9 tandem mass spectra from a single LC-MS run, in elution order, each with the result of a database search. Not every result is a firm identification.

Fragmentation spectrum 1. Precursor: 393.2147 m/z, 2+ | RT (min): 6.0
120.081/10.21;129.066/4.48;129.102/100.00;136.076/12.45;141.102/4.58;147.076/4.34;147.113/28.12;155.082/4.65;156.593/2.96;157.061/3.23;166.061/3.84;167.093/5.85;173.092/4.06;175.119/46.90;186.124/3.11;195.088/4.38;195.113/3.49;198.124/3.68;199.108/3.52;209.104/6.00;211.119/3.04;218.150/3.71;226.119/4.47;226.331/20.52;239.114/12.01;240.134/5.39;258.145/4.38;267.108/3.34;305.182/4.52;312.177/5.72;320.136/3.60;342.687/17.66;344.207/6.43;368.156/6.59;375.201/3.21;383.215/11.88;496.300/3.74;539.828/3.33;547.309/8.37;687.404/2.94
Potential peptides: no confident match

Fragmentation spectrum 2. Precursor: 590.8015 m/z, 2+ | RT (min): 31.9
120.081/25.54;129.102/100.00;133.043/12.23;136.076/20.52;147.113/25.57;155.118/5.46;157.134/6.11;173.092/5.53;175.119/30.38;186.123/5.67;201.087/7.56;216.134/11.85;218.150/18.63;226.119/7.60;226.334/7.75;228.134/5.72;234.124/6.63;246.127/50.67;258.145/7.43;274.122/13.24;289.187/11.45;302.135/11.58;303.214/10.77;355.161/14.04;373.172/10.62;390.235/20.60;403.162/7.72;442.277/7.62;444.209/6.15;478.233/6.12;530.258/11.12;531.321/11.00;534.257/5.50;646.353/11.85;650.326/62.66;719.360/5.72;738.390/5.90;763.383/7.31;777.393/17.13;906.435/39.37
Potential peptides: none found

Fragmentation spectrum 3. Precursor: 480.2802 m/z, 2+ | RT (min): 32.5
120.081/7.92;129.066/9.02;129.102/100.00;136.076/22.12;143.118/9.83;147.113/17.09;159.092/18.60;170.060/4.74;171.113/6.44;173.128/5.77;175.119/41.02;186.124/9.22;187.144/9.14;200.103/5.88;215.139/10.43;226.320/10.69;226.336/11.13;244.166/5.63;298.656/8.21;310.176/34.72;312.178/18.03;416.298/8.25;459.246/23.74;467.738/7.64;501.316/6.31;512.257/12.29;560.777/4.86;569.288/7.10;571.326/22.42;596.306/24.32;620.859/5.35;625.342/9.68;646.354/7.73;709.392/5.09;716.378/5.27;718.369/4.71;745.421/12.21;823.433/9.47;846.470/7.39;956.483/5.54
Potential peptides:
* LTVDDIRK (0.90)
PTMs: none; Matched intensity: 31%; Order not shown by the fragments: I6-R7
Fragment matches: 129.102 -> y1-H2O, 147.113 -> y1, 745.421 -> y6, 215.139 -> b2, 187.144 -> a2, 416.298 -> y3, 646.354 -> y5, 846.470 -> y7
Probably mixed in: DGKWQNIHFHR, 3+, precursor 479.91. Ions: 175.119 -> y1, 312.178 -> y2, 459.246 -> y3, 596.306 -> y4, 709.392 -> y5, 823.433 -> y6

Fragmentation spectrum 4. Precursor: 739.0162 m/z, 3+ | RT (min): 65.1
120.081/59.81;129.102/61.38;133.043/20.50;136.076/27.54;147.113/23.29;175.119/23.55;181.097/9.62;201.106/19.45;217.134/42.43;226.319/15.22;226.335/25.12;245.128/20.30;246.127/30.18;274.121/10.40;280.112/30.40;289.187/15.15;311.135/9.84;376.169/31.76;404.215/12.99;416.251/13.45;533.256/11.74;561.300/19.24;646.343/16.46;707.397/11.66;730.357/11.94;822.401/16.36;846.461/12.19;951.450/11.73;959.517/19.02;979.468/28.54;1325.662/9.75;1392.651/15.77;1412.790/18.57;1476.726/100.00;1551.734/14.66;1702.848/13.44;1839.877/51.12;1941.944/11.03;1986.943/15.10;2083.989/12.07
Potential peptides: no peptide assigned

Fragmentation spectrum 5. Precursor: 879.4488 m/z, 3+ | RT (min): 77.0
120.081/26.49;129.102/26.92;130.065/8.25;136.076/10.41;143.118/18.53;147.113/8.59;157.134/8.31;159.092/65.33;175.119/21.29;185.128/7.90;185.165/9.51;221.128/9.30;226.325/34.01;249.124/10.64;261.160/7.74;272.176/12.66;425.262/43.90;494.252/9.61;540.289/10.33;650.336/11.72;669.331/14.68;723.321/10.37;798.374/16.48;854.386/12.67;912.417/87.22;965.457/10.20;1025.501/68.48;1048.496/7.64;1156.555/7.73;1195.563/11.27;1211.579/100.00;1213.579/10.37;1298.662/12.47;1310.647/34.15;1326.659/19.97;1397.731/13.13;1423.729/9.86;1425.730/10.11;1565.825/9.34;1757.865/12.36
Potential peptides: unidentified
Seems to contain ions of: GIWHNDNKTFLVWINEEDHLR, 3+, precursor 879.44. Ions: 175.119 -> y1, 425.262 -> y3, 494.252 -> b4, 540.289 -> y4, 669.331 -> y5, 723.321 -> b6, 798.374 -> y6, 912.417 -> y7, 965.457 -> b8, 1025.501 -> y8, 1211.579 -> y9, 1213.579 -> b10, 1310.647 -> y10, 1326.659 -> b11, 1423.729 -> y11, 1425.730 -> b12

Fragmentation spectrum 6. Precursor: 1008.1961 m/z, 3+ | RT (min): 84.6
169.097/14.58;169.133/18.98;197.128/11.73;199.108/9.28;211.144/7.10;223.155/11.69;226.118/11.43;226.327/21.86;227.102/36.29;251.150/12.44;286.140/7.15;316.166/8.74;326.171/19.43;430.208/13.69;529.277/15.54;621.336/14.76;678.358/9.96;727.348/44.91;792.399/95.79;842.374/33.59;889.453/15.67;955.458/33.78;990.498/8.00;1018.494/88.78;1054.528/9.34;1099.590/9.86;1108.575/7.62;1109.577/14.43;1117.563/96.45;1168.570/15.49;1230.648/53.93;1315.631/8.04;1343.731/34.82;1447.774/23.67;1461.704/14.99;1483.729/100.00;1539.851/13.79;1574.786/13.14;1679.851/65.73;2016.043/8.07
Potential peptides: unknown

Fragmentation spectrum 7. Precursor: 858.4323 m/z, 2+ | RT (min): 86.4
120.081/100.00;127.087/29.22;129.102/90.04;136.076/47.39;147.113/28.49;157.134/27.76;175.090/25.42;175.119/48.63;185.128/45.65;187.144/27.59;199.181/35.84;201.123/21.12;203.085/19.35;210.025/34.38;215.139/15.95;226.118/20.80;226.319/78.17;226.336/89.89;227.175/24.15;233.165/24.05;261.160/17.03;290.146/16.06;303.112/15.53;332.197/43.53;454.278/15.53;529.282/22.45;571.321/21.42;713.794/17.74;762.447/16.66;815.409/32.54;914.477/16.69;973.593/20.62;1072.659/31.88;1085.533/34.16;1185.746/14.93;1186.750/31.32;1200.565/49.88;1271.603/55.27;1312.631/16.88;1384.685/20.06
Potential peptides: no peptide assigned

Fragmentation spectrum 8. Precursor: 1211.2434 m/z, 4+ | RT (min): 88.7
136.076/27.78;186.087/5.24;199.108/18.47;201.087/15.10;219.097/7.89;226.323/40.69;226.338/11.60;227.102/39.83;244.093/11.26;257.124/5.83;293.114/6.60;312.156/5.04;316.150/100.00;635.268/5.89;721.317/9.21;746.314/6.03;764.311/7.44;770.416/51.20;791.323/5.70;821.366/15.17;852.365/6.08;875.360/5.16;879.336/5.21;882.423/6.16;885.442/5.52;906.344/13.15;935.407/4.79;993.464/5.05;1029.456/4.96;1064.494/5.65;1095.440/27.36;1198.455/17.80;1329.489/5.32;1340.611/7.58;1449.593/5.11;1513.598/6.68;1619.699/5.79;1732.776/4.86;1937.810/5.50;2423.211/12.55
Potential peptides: unidentified

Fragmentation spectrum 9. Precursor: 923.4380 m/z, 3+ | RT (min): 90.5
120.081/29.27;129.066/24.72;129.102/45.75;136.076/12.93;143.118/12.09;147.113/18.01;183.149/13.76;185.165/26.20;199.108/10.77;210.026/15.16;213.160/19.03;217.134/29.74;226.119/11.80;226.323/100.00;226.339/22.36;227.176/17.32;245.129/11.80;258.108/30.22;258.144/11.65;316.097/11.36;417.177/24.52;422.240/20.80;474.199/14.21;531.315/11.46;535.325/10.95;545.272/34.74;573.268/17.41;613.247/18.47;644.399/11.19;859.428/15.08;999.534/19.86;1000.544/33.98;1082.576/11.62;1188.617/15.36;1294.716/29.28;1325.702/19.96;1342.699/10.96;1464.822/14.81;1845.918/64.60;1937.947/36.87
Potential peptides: unidentified

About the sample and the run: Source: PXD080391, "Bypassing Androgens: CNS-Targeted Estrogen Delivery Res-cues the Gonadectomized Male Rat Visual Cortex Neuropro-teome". Taxonomy: Rattus norvegicus. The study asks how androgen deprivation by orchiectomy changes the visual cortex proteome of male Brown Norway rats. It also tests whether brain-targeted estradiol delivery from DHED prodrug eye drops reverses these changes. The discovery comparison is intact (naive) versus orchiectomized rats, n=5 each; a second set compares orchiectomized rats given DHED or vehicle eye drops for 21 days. Sample details: strain: Brown Norway; material: visual cortex. The protease used was trypsin. Spectra were acquired on Orbitrap Exploris 480.